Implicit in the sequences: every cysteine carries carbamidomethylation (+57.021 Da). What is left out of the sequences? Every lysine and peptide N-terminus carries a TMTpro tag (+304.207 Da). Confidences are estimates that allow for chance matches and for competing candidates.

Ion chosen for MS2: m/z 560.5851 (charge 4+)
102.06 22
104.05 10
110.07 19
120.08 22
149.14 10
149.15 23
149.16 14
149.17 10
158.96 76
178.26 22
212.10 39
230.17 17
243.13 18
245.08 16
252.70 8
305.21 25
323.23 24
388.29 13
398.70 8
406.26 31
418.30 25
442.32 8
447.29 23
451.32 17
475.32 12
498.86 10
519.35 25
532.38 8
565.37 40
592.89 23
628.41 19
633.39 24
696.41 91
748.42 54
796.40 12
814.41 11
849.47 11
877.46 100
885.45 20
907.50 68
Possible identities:
1. FSMGSAVAGMLKK (very likely, 90%)
Modifications: only the fixed ones
Error: +2.8 ppm
Backbone bonds with an ion: 7 of 12
From protein: Complex I assembly factor ACAD9, mitochondrial (Acad9, Q8JZN5)
Residues: 309-321
Observed mass: 2238.311 Da
Stretches of unproven order: F1-S5, G9-M10
Fragment assignments: 104.05: immonium M, 120.08: immonium F, 305.21: whole tag, 442.32: y2²⁺, 451.32: y1, 498.86: y3²⁺, 592.89: y5²⁺, 628.41: y6²⁺, 796.40: b5-H2O, 814.41: b5, 885.45: b6

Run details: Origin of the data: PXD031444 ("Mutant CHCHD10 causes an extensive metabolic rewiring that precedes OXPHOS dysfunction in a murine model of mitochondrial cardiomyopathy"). The origin of the sample is Mus musculus. Sample conditions: material: heart. Digestion enzyme: trypsin. Which instrument and fragmentation? Orbitrap Fusion Lumos and HCD.